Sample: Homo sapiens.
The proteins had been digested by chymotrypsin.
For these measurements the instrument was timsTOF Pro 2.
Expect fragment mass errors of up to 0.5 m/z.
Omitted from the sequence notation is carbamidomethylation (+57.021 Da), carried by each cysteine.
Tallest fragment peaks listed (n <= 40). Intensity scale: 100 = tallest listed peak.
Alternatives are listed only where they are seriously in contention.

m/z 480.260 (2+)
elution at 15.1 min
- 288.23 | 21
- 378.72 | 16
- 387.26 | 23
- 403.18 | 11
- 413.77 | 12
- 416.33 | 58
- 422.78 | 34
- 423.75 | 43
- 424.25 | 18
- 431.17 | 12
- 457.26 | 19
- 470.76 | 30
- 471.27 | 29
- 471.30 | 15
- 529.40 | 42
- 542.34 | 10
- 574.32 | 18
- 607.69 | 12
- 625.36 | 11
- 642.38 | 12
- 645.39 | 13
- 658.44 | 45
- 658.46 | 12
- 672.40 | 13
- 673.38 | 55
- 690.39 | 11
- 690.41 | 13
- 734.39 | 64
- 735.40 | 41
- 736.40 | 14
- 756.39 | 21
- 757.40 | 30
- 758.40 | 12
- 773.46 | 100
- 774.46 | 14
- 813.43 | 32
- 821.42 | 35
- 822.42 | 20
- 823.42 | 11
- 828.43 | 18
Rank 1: DADEIKRL
Estimated probability: 99%
PTMs: none
Chemical formula: C40H70N12O15
Calculated monoisotopic mass: 958.5084 Da
Intensity explained: 41%
From protein: Calcineurin subunit B type 1 (PPP3R1, P63098)
Taxon: Homo sapiens
Neutral mass: 958.505 Da
Stretches of unproven order: none
Ion assignments: 288.23 [y2]; 387.26 [y6++]; 403.18 [a4]; 416.33 [y3]; 422.78 [y7++]; 431.17 [b4]; 471.27 [precursor-H2O++]; 529.40 [y4]; 658.44 [y5]; 672.40 [b6]; 773.46 [y6]; 774.46 [y6 isotope]; 828.43 [b7]